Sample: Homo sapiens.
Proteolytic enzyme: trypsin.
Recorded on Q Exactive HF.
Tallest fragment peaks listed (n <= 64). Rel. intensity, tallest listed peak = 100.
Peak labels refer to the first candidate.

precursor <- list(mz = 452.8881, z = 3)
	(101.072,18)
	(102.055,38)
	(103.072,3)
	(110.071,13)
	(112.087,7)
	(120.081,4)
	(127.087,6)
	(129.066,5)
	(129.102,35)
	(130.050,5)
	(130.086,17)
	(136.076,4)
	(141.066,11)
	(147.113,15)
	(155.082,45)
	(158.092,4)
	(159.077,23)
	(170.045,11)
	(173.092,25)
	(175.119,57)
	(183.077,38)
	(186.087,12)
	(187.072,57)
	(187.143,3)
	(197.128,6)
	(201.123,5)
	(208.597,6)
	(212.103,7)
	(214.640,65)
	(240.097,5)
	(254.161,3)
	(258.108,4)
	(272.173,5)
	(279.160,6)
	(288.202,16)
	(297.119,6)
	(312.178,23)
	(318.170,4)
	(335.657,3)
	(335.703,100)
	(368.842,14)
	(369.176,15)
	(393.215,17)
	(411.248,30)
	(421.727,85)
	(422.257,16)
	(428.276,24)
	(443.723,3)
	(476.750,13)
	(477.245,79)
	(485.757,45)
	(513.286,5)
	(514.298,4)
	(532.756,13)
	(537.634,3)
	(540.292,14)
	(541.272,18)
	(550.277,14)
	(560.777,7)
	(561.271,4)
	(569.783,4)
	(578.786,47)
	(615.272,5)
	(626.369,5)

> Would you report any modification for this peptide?
No reportable modification.

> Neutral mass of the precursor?
Multiplying (m/z − 1.00728) by 3 gives a neutral mass of 1355.642 Da.

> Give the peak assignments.
175.12,y1
428.28,y3
214.64,y3++
279.16,y4++
335.70,y5++
393.22,y6++
421.73,y7++
485.76,y8++
550.28,y9++
578.79,y10++
258.11,b3
158.09,y1-NH3
411.25,y3-NH3
540.29,y4-NH3
476.75,y8-H2O++
477.25,y8-NH3++
541.27,y9-H2O++
569.78,y10-H2O++
183.08,b2-H2O
240.10,b3-H2O
102.06,a1
173.09,a2
129.07,internal AG
159.08,internal GE-CO
186.09,internal QG
187.07,internal GE
254.16,internal PR
101.07,imm Q
112.09,imm R-NH3

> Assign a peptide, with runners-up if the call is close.
EAGEQGDIEPRR (99%)

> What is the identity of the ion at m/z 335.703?
The annotation at m/z 335.703 is y5++, which stands for the last 5 residues (IEPRR), charge 2+.

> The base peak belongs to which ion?
m/z 335.703 = y5++; the last 5 residues (IEPRR), charge 2+.

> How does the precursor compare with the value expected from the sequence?
Calc. m/z 452.8883, error -0.4 ppm.

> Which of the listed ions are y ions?
y1, y3, y4, y5, y6, y7, y8, y9 and y10.